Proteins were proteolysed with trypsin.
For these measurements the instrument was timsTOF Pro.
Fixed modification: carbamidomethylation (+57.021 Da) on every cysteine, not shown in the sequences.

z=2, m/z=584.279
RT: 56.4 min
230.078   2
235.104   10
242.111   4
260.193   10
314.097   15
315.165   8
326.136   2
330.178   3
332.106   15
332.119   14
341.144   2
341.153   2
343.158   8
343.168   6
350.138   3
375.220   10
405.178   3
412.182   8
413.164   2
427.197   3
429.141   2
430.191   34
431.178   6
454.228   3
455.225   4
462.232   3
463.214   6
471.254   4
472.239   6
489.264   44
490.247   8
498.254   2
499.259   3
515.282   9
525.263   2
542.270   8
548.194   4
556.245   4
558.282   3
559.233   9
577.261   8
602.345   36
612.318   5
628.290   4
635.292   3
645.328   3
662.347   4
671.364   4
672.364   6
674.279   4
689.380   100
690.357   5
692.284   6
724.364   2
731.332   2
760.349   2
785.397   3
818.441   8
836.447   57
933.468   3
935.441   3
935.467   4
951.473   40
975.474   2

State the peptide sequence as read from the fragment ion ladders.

For precursor m/z 584.279 and charge 2+: neutral mass 1166.543 Da.

y ladder from the C-terminus, baseline water + proton = 19.018:
y2 260.193: +241.175 = a mass that would fit K + L/I
y3 375.220: +115.027 = D
y4 489.264: +114.044 = N
y5 602.345: +113.081 = L/I
y6 689.380: +87.035 = S
y7 836.447: +147.067 = F
y8 951.473: +115.026 = D
Intact peptide (MH+) less the final y ion: 216.08 = a mass that would fit D + T, or E + S

Result: [216.08 Da]DFSLND[241.175 Da], incomplete where a mass is shown. L is written for L/I.

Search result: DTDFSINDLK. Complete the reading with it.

Gap 216.08 -> DT (216.075)
Gap 241.175 -> LK (241.179)
Total: 1166.546 Da calculated, 1166.543 Da from the precursor.

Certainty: 99%
Peak labels:
internal FS 235.104
y2 260.193
b3-H2O 314.097
internal SIN 315.165
b3 332.106
internal IND 343.158
y3 375.220
internal SIND 430.191
internal FSIN 462.232
internal DFSI 463.214
y4-H2O 471.254
y4-NH3 472.239
y4 489.264
b5-H2O 548.194
y5 602.345
y6-H2O 671.364
y6 689.380
y7-H2O 818.441
y7 836.447
y8-H2O 933.468
y8 951.473